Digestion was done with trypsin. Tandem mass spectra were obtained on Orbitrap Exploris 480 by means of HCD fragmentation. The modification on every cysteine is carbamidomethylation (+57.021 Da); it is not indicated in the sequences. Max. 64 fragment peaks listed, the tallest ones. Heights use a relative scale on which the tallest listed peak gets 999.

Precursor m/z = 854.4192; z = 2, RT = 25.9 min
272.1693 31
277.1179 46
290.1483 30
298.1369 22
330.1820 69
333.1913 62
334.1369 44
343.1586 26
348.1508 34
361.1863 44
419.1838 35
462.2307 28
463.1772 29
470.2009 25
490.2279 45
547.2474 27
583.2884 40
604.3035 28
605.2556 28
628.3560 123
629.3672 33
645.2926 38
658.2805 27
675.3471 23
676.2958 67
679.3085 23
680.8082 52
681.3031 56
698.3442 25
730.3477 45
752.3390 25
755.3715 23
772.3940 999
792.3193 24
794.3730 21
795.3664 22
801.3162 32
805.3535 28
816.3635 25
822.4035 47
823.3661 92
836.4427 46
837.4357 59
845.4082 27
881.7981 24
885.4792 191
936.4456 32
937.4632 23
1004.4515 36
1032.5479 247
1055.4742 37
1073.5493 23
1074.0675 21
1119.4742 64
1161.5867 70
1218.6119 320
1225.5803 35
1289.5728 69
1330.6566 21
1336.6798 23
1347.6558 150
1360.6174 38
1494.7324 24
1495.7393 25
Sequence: no peptide assigned
Precursor neutral mass: 1706.824 Da